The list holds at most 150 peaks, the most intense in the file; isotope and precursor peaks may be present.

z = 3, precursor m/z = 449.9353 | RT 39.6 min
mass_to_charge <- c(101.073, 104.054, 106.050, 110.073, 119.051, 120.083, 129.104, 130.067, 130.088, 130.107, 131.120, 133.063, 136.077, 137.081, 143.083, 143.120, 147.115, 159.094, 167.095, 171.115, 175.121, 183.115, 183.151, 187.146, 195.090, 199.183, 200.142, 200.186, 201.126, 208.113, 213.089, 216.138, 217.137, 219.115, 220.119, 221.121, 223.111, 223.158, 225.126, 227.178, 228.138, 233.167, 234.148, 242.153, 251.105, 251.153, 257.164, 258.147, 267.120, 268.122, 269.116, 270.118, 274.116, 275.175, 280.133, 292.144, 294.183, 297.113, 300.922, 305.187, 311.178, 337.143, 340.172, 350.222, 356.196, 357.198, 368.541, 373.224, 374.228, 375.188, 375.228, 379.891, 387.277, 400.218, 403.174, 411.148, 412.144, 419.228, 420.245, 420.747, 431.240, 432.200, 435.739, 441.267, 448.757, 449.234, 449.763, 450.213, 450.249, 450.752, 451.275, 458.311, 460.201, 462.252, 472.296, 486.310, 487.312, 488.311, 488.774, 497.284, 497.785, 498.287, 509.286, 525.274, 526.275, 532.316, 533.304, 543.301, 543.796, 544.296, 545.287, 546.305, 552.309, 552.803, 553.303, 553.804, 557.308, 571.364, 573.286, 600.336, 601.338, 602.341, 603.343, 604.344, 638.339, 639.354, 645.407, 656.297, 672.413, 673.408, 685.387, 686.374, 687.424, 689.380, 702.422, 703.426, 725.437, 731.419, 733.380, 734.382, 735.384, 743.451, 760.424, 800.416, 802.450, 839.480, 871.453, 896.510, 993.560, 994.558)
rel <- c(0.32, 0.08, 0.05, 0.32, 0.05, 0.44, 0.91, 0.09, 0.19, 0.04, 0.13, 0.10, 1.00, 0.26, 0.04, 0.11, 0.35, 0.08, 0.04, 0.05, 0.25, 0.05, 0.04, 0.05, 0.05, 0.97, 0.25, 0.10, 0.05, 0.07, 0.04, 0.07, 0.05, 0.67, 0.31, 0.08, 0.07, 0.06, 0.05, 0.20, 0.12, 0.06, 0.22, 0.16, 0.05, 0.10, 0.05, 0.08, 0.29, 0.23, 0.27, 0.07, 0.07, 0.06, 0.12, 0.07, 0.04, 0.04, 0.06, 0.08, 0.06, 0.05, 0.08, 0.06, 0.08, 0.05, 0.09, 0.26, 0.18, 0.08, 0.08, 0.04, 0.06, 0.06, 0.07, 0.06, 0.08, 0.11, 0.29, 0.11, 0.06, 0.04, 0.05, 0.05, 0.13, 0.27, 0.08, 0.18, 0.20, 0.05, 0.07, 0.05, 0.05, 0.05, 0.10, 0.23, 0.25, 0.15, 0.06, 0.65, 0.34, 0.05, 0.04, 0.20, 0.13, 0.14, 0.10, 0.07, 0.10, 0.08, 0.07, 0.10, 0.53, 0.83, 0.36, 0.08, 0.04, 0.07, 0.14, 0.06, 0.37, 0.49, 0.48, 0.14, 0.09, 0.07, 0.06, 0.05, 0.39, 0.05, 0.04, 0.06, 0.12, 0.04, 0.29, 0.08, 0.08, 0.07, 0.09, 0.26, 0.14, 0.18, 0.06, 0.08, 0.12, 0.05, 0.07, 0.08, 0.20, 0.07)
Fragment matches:
mz,ion
101.073,imm. Q
110.073,imm. H
129.104,y1-H2O
130.088,y1-NH3
130.107,y1-H2O isotope
147.115,y1
199.183,a2
200.186,a2 isotope
216.138,y2-H2O
227.178,b2
234.148,y2
258.147,y5-NH3++
292.144,int PGH
305.187,y3
419.228,y4
420.245,y8++
420.747,y8++ isotope
462.252,int PGHGI
488.774,y10-NH3++
497.284,y10++
497.785,y10++ isotope
498.287,y10++ 2nd isotope
532.316,y5
552.309,y11-H2O++
552.803,y11-NH3++
553.303,y11-NH3++ isotope
553.804,y11-NH3++ 2nd isotope
645.407,y6
685.387,b7-H2O
686.374,b7-NH3
702.422,y7
703.426,y7 isotope
839.480,y8
896.510,y9
993.560,y10
994.558,y10 isotope
Best candidate: LLQPGHGILNASK
Reliability: secure, 99%
Formula: C60H102N18O17
Theoretical neutral mass: 1346.7670 Da
Precursor mass error: +12.6 ppm
Backbone bonds with an ion: 11 of 12
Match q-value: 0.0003
Precursor neutral mass: 1346.784 Da

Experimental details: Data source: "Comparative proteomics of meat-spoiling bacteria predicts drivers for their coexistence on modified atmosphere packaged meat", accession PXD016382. Sample conditions: material: bacterial cells; medium: meat simulation medium; time: exponential growth phase. Peptides were produced with trypsin as the protease. Instrument: Q Exactive HF-X, HCD.